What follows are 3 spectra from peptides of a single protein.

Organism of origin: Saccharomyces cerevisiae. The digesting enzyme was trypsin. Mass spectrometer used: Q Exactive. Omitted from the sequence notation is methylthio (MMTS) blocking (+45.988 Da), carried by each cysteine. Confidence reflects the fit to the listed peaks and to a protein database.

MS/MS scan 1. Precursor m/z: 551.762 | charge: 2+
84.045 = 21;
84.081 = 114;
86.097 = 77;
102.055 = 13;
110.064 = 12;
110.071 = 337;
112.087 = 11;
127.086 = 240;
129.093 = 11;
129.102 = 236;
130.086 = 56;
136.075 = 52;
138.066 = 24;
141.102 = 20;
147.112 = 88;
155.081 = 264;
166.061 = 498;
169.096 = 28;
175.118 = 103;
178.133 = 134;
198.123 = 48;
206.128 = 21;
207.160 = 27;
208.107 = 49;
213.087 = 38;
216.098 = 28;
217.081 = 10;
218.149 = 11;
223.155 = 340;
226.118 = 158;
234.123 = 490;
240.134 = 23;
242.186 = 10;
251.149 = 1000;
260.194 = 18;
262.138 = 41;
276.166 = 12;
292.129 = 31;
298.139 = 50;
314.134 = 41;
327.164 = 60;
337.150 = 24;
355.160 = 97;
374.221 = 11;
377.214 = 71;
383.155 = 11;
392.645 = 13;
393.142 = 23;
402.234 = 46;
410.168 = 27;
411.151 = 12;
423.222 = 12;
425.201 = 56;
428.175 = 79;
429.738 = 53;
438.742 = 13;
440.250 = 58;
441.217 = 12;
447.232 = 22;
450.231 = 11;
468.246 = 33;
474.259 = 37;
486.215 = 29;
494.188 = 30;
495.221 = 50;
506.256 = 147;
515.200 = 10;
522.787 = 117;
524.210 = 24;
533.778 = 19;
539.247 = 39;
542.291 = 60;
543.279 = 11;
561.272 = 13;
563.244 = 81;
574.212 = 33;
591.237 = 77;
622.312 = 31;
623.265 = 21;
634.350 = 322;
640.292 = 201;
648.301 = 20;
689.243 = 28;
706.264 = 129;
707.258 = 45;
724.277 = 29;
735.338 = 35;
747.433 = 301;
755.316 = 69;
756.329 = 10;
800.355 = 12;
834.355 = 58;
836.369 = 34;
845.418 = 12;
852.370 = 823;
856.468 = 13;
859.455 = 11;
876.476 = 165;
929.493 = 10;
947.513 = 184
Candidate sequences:
1. LHPDTNYDK (99%)
Peak annotations: 147.112 -> y(1), 262.138 -> y(2), 425.201 -> y(3), 539.247 -> y(4), 640.292 -> y(5), 755.316 -> y(6), 852.370 -> y(7), 495.221 -> y(8) 2+, 251.149 -> b(2), 129.102 -> y(1)-H2O, 130.086 -> y(1)-NH3, 623.265 -> y(5)-NH3, 834.355 -> y(7)-H2O, 486.215 -> y(8)-H2O 2+, 223.155 -> a(2), 314.134 -> int. PDT, 393.142 -> int. NYD, 428.175 -> int. PDTN, 494.188 -> int. DTNY, 591.237 -> int. PDTNY, 706.264 -> int. PDTNYD, 84.081 -> imm K-NH3, 86.097 -> imm L/I, 110.071 -> imm H, 136.075 -> imm Y
Apparently also in the isolation window: GPAELKETTR (2+), giving 155.081 -> b(2), 175.118 -> y(1), 226.118 -> b(3), 276.166 -> y(2), 355.160 -> b(4), 377.214 -> y(3), 468.246 -> b(5), 506.256 -> y(4), 634.350 -> y(5), 747.433 -> y(6), 876.476 -> y(7), 947.513 -> y(8)

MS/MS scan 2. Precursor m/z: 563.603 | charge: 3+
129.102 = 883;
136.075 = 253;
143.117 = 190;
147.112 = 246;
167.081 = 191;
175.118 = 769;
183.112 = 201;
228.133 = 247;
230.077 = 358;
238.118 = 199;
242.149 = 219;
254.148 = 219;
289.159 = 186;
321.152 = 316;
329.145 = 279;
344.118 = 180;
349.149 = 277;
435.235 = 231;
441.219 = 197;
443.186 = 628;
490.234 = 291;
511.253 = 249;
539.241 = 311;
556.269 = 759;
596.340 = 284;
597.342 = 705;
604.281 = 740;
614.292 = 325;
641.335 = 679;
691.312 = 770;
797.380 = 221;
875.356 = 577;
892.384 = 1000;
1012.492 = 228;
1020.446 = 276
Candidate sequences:
1. INDNVIQSNSNSNNR (99%)
Peak annotations: 175.118 -> y(1), 289.159 -> y(2), 490.234 -> y(4), 604.281 -> y(5), 691.312 -> y(6), 892.384 -> y(8), 1020.446 -> y(9), 228.133 -> b(2), 556.269 -> b(5), 875.356 -> y(8)-NH3, 539.241 -> b(5)-NH3, 230.077 -> int. ND, 242.149 -> int. IQ, 329.145 -> int. DNV, 344.118 -> int. NDN, 443.186 -> int. NDNV

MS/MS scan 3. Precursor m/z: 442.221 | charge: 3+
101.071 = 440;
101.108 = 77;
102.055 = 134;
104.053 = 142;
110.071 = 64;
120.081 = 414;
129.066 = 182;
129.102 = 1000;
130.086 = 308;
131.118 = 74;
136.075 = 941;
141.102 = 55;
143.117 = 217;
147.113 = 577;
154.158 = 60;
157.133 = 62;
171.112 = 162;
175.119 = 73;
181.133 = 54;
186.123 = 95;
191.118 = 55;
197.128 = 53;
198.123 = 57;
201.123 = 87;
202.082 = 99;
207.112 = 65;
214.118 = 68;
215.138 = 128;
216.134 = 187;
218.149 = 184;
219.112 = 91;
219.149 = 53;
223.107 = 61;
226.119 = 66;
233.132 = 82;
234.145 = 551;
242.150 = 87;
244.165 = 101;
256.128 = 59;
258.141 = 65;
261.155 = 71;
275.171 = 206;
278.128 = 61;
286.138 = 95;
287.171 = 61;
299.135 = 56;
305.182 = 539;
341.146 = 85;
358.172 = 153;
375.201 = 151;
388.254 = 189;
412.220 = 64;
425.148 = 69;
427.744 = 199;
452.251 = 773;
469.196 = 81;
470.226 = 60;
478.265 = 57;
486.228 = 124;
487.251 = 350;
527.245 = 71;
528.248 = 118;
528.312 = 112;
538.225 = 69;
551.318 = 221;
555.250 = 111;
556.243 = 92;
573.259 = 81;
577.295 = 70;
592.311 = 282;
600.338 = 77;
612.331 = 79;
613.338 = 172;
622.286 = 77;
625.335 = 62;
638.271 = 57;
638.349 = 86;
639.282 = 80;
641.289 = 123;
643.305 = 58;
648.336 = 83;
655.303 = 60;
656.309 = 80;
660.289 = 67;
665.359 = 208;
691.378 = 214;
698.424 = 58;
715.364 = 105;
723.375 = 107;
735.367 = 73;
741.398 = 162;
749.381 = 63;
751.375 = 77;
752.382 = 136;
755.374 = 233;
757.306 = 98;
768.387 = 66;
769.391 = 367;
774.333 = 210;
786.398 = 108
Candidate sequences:
1. KNDQSSNVFASK (99%)
Peak annotations: 147.113 -> y(1), 234.145 -> y(2), 305.182 -> y(3), 452.251 -> y(4), 551.318 -> y(5), 665.359 -> y(6), 752.382 -> y(7), 358.172 -> b(3), 486.228 -> b(4), 573.259 -> b(5), 660.289 -> b(6), 774.333 -> b(7), 129.102 -> y(1)-H2O, 130.086 -> y(1)-NH3, 216.134 -> y(2)-H2O, 287.171 -> y(3)-H2O, 648.336 -> y(6)-NH3, 735.367 -> y(7)-NH3, 226.119 -> b(2)-NH3, 341.146 -> b(3)-NH3, 469.196 -> b(4)-NH3, 555.250 -> b(5)-H2O, 556.243 -> b(5)-NH3, 278.128 -> b(5)-H2O 2+, 757.306 -> b(7)-NH3, 101.108 -> a(1), 101.071 -> imm Q, 120.081 -> imm F

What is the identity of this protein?
Arrestin-related trafficking adapter 6 (ALY1, P36117).

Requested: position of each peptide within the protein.
LHPDTNYDK (473-481), KNDQSSNVFASK (608-619), INDNVIQSNSNSNNR (836-850).

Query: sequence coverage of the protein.
4% of the protein: 36 of 915 residues.